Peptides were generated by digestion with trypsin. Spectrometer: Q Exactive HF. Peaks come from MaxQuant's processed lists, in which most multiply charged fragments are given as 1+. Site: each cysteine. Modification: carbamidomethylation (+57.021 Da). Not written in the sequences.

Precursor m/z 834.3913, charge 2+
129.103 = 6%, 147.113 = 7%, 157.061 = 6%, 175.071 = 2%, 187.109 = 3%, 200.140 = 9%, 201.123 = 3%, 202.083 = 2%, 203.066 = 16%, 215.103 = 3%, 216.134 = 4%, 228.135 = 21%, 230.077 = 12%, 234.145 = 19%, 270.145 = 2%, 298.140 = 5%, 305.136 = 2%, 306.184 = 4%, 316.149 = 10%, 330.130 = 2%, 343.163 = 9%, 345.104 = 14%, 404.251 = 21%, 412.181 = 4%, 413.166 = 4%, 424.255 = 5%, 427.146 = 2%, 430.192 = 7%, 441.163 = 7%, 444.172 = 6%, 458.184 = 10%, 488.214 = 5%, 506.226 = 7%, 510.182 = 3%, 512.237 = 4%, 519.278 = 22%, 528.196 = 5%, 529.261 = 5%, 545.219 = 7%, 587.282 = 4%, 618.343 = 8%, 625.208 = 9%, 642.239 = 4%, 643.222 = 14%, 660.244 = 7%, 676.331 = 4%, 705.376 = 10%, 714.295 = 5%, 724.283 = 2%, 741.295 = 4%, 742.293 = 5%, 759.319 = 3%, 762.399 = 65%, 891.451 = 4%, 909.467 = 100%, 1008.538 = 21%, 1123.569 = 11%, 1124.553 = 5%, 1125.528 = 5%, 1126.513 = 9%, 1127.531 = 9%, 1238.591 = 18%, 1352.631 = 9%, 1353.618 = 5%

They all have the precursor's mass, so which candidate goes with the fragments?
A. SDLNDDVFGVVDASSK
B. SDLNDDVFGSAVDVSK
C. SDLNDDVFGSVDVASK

Choice C (SDLNDDVFGSVDVASK).

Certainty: 99%
Interpreted peaks: 129.103 y1-H2O, 147.113 y1, 175.071 a2, 187.109 int(SV), 200.140 int(LN-CO), 202.083 int(ND-CO), 203.066 b2, 215.103 int(DV), 216.134 y2-H2O, 228.135 int(LN), 230.077 int(ND), 234.145 y2, 298.140 b3-H2O, 316.149 b3, 330.130 int(DDV), 343.163 int(DLN), 345.104 int(NDD), 404.251 y4, 412.181 b4-H2O, 413.166 b4-NH3, 430.192 b4, 444.172 int(NDDV), 519.278 y5, 528.196 b5-NH3, 545.219 b5, 618.343 y6, 642.239 b6-H2O, 643.222 b6-NH3, 660.244 b6, 705.376 y7, 742.293 b7-NH3, 759.319 b7, 762.399 y8, 891.451 y9-H2O, 909.467 y9, 1008.538 y10, 1123.569 y11, 1238.591 y12, 1352.631 y13